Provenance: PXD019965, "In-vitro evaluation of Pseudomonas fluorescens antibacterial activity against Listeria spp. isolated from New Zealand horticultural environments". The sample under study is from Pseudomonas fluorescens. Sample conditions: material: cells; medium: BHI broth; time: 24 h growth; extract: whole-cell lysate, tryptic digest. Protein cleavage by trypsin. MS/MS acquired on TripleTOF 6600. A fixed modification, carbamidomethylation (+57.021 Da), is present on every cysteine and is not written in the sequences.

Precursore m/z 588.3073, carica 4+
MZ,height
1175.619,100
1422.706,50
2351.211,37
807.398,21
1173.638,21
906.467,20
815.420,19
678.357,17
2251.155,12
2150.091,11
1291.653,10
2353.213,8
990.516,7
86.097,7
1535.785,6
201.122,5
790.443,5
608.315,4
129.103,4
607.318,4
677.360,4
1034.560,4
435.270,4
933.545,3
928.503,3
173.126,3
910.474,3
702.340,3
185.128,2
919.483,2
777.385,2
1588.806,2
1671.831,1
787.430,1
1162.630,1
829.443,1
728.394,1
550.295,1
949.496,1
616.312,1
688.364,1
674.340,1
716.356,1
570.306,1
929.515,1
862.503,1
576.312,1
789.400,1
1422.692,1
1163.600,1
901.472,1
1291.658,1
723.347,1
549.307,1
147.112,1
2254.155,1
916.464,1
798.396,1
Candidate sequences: {"VTDSKGNLLMEQKVEAGDIFR": "99%"}
Mass error: +0.1 ppm; Bond coverage: 15 of 20; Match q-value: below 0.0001; Precursor neutral mass: 2349.200 Da; Stretches of unproven order: D3-K5, G6-N7, I19-R21
Peak assignments: L/I immonium = 86.097, a2 = 173.126, b2 = 201.122, y3 = 435.270, y4 = 550.295, y5 = 607.318, y6 = 678.357, b7 = 702.340, a8 = 787.430, b8-NH3 = 798.396, y7 = 807.398, b8 = 815.420, y16-H2O^2+ = 901.472, y8 = 906.467, y16^2+ = 910.474, b9 = 928.503, b9 isotope = 929.515, y9 = 1034.560, y10 = 1162.630, y11 = 1291.658, y12 = 1422.706, y13 = 1535.785, y19 = 2150.091, y20 = 2251.155